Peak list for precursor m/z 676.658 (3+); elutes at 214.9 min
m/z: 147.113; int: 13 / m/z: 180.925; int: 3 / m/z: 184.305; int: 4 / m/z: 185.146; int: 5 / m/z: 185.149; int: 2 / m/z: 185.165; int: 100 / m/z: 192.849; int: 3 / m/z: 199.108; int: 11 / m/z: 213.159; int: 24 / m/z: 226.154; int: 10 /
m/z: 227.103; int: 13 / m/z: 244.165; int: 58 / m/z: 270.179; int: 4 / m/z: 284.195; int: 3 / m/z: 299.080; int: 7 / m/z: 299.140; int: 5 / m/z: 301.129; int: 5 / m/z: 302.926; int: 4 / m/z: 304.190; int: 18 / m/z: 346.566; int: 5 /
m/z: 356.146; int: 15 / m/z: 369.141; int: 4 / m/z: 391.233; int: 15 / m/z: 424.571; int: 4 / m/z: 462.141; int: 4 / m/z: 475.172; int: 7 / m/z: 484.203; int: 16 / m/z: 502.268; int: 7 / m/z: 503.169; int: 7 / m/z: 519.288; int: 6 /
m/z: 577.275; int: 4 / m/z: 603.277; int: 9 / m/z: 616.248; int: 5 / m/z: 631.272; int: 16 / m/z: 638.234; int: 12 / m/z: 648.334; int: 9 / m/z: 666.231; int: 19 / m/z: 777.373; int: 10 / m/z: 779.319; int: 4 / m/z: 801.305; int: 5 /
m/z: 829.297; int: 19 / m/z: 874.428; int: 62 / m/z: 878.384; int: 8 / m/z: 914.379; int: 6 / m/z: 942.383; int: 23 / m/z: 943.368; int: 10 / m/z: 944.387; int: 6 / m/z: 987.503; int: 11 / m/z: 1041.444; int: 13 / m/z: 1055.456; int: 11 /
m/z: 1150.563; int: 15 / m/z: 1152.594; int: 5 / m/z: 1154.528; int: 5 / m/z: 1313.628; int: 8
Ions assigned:
- 147.113: y1 +K
- 244.165: y2 +P
- 391.233: y3 +F
- 519.288: y4 +Q
- 648.334: y5 +E
- 777.373: y6 +E
- 874.428: y7 +P
- 987.503: y8 +L
- 1150.563: y9 +Y
- 1313.628: y10 +Y
- 213.159: b2 +VL
- 270.179: b3 +G
- 878.384: b7
- 1041.444: b8 +Y
- 1154.528: b9 +L
- 226.154: y2-H2O
- 502.268: y4-NH3
- 185.165: a2
- 199.108: internal PE-CO
- 227.103: internal PE
- 299.080: internal C(cm)H
- 301.129: internal HY
- 356.146: internal PEE
- 462.141: internal C(cm)HY
- 484.203: internal PEEQ
- 503.169: internal GFC(cm)H
- 577.275: internal HYYL
- 631.272: internal PEEQF
Candidates:
1. VLGFC(cm)HYYLPEEQFPK - 99%
Chemical formula: C97H134N20O26S
Bonds covered: 12 of 15
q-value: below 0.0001
Order taken from the database: V1-L2, F4-H6

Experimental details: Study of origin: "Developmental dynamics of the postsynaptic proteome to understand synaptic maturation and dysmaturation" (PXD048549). The study's record names Callithrix jacchus and Mus musculus. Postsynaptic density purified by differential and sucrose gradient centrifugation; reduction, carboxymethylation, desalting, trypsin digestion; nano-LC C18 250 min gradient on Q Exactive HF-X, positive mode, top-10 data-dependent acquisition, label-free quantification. Recorded for this sample: health: normal; time: adult; extract: postsynaptic density fraction. Digestion was done with trypsin. Recorded with HCD fragmentation (instrument: Q Exactive HF-X).